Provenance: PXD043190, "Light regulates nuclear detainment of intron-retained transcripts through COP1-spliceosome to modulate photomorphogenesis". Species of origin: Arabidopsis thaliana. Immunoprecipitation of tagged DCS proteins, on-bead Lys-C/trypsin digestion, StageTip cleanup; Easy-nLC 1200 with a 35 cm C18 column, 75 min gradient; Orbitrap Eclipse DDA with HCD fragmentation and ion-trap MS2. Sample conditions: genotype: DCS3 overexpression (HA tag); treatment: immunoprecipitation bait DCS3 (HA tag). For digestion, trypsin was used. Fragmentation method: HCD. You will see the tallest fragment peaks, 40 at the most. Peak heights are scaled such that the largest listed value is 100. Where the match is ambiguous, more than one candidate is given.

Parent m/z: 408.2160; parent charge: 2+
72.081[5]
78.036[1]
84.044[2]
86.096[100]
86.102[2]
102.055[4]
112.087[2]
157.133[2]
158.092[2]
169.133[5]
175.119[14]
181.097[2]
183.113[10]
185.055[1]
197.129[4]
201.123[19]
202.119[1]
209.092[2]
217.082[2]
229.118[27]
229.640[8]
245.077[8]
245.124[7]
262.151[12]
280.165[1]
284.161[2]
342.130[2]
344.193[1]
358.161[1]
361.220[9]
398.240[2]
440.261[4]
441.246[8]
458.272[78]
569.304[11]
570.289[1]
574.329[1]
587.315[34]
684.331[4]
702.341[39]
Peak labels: imm V = 72.081 | imm E-H2O = 84.044 | imm L/I = 86.096 | imm E = 102.055 | imm R-NH3 = 112.087 | y(1)-NH3 = 158.092 | internal PV-CO = 169.133 | y(1) = 175.119 | internal PV = 197.129 | a(2) = 201.123 | internal DE-CO = 217.082 | b(2) = 229.118 | y(4)²⁺ = 229.640 | internal DE = 245.077 | y(2)-NH3 = 245.124 | y(2) = 262.151 | internal PVS = 284.161 | internal DEP = 342.130 | y(3)-NH3 = 344.193 | b(3) = 358.161 | y(3) = 361.220 | y(4)-H2O = 440.261 | y(4)-NH3 = 441.246 | y(4) = 458.272 | y(5)-H2O = 569.304 | y(5)-NH3 = 570.289 | y(5) = 587.315 | y(6)-H2O = 684.331 | y(6) = 702.341
Peptide call: IDEPVSR
Match confidence: near certain
Alternatives: n/a
Modified residues: none; Calculated mass: 814.4185 Da; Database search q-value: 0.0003; From protein: (thale cress) hypothetical protein (At2g30710, A0A178VNP5); Measured neutral mass: 814.417 Da; Order not fixed by the main ion series: none